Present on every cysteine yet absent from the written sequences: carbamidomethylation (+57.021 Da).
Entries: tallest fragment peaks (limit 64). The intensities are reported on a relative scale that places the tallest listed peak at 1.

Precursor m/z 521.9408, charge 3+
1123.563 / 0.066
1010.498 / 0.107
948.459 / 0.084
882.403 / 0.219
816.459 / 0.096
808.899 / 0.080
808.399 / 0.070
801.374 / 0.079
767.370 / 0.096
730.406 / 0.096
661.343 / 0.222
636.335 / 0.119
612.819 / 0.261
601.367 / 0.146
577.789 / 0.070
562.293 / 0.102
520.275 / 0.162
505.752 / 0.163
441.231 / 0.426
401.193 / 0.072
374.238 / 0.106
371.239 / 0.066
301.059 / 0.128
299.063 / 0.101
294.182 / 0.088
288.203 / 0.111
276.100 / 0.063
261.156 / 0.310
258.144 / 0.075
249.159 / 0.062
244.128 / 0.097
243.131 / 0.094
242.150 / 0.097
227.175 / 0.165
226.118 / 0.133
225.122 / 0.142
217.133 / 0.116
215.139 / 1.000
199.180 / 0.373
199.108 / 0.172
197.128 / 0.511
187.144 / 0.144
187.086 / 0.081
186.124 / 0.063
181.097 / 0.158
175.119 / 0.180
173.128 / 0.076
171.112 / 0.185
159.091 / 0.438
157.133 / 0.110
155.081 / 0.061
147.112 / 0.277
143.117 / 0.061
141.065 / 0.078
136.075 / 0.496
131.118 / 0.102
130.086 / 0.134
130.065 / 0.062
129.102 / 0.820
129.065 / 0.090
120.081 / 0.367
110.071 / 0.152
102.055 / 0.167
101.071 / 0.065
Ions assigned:
y1 +K: 147.112
y2 +N: 261.156
y3 +L: 374.238
y5 +DF: 636.335
y6 +M: 767.370
y7 +D: 882.403
y8 +K: 1010.498
y8++: 505.752
y9 +L: 1123.563
y9++: 562.293
y10++ +T: 612.819
y11++ +P: 661.343
b2 +EL: 243.131
b4 +PT: 441.231
y1-H2O: 129.102
y1-NH3: 130.086
y2-NH3: 244.128
b2-H2O: 225.122
a1: 102.055
a2: 215.139
internal PT-CO: 171.112
internal PT-H2O: 181.097
internal PT: 199.108
imm F: 120.081
ID: ELPTLKDMDFLNK - 99%
Calculated monoisotopic mass: 1562.8014 Da | Precursor mass error: -0.5 ppm | Cleavages seen: 10 of 12 | Protein match: Phosphatidylinositol 5-phosphate 4-kinase type-2 gamma (PIP4K2C, Q8TBX8) | Observed mass: 1562.801 Da

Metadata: Origin (species): Homo sapiens. Conditions of this sample: material: ejaculated spermatozoa. Proteolytic enzyme: trypsin. Fragmentation | HCD.